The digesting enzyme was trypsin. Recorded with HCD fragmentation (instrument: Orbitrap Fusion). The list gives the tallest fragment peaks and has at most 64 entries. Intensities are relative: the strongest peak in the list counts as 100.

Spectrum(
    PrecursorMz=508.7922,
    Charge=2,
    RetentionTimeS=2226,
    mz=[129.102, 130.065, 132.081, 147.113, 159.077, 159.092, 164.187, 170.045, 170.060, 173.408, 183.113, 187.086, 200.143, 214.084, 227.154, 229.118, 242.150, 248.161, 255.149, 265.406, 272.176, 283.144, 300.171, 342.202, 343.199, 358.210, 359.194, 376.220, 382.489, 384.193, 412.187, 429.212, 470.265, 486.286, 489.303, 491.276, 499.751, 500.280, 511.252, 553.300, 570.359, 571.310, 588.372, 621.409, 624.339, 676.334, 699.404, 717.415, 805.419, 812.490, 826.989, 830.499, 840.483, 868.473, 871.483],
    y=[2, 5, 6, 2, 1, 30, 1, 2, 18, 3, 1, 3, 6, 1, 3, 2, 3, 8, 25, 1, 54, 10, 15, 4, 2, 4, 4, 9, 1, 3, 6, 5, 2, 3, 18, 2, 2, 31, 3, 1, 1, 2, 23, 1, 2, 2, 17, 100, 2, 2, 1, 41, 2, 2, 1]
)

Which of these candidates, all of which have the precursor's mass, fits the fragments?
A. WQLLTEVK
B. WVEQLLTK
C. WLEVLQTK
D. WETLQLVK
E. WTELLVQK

(C)

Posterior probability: 99%
Identified fragments: y1-H2O (129.102) | y1 (147.113) | W immonium (159.092) | internal-EV (229.118) | internal-LQ (242.150) | y2 (248.161) | a2 (272.176) | b2 (300.171) | internal-LEV (342.202) | internal-LQT (343.199) | y3-H2O (358.210) | y3-NH3 (359.194) | y3 (376.220) | b3 (429.212) | y4 (489.303) | precursor-NH3++ (500.280) | y5-H2O (570.359) | y5 (588.372) | y6-H2O (699.404) | y6 (717.415) | y7-H2O (812.490) | y7 (830.499)